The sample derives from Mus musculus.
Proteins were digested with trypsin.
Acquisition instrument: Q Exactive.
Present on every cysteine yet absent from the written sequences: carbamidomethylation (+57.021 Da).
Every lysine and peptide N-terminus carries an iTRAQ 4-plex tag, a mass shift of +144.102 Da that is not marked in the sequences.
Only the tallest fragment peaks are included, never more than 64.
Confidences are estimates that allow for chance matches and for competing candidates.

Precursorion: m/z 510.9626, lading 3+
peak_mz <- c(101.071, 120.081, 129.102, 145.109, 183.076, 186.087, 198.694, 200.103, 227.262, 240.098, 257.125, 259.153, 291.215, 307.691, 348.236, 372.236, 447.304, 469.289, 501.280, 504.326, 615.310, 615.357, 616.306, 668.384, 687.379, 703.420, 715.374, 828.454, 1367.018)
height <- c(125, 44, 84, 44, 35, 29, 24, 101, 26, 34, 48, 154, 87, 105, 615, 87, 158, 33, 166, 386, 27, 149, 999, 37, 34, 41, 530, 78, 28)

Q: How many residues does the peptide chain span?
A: 12 residues in total.

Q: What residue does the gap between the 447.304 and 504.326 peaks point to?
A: A residue mass of 57.021, that of glycine (G), matches the observed gap of 57.022.

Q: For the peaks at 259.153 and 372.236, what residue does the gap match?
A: Gap of 113.083 observed, consistent with residue mass 113.084 for leucine or isoleucine (L/I).

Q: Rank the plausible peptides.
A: NIEDVIAQGVGK (prob. 99%)

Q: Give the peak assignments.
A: y1 291.215, y2 348.236, y3 447.304, y4 504.326, y6 703.420, b1 259.153, b2 372.236, b3 501.280, b4 616.306, b5 715.374, b6 828.454, y5-17 615.357, a5 687.379, internal QG 186.087, internal AQ 200.103, internal AQG 257.125, immonium Q 101.071, whole tag 145.109

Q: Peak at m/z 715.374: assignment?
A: The m/z 715.374 peak is b5, meaning the first 5 residues (NIEDV), charge 1+.

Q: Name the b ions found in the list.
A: b1, b2, b3, b4, b5 and b6.

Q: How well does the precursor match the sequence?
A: We calculate m/z 510.9625, so the error is +0.2 ppm.